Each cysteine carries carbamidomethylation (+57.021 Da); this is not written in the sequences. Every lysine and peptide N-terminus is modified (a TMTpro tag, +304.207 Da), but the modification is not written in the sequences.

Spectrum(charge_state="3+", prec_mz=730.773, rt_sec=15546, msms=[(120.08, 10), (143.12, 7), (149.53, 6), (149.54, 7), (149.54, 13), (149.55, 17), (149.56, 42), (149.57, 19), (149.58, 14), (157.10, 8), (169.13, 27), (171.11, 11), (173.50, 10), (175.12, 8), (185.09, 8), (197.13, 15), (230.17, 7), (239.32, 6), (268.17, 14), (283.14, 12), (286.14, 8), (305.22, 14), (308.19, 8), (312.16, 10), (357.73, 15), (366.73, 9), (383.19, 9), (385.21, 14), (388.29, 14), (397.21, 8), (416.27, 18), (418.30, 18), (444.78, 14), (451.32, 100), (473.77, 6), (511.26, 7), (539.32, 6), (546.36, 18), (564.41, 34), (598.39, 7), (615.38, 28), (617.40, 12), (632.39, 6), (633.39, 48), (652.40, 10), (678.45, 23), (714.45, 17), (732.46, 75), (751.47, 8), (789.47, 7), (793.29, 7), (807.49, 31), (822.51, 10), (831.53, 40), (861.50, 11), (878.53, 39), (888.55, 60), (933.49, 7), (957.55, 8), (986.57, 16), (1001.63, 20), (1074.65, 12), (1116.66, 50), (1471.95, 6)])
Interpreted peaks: [(451.32, "y1 +K"), (564.41, "y2 +I"), (678.45, "y3 +N"), (807.49, "y4 +E"), (878.53, "y5 +A"), (1074.65, "y7 +PV"), (418.30, "b1 +L"), (546.36, "b3 +GA"), (633.39, "b4 +S"), (732.46, "b5 +V"), (831.53, "b6 +V"), (888.55, "b7 +G"), (1001.63, "b8 +I"), (1116.66, "b9 +D"), (861.50, "y5-NH3"), (615.38, "b4-H2O"), (714.45, "b5-H2O"), (143.12, "GI-CO internal"), (157.10, "VG internal"), (169.13, "PV-CO internal"), (171.11, "GI internal"), (197.13, "PV internal"), (268.17, "PVA internal"), (286.14, "GID internal"), (312.16, "DPV internal"), (383.19, "GIDP internal"), (385.21, "VGID internal"), (397.21, "PVAE internal"), (511.26, "PVAEN internal"), (305.22, "whole tag")]
Call: LGASVVGIDPVAENIK
P(correct): 0.99
Formula: C86[13C]14H170N20[15N]4O29; Explained intensity: 68%; Protein match: Ubiquinone biosynthesis O-methyltransferase, mitochondrial (Coq3, Q8BMS4); Taxon: Mus musculus; Measured neutral mass: 2189.297 Da

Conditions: The biological material was derived from Mus musculus. The protease used was trypsin. The spectra come from Orbitrap Fusion, and fragmentation was by HCD.